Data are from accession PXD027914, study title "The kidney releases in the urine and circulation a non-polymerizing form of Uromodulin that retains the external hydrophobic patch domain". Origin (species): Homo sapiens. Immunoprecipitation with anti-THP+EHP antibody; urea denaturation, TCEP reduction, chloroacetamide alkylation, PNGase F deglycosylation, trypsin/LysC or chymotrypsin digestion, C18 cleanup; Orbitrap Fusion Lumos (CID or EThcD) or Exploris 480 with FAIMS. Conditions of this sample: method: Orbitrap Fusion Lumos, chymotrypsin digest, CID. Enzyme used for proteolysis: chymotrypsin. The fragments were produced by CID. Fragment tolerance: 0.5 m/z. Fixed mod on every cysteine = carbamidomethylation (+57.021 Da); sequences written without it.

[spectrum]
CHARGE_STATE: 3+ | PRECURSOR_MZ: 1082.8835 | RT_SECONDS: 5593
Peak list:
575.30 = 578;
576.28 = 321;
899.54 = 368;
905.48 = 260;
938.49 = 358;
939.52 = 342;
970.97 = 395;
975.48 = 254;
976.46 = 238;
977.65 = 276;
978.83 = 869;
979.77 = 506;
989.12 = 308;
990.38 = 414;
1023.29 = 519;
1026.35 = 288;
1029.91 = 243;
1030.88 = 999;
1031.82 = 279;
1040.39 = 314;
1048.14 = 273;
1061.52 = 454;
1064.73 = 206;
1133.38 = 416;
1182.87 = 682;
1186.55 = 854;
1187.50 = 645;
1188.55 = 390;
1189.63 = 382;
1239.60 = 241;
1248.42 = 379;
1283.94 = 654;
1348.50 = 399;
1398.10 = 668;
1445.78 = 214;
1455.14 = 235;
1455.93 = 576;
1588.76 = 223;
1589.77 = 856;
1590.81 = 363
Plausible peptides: {"AFTQKTIDRLAGKPTHINVSVVM[Oxidation]AEADGTC": "about even, 60%", "something unlisted": "about even, 40%"}
Precursor neutral mass: 3245.629 Da
Assignments:
905.48,b8+
1061.52,b9+
1398.10,b26++
1455.93,b27++
1588.76,y29++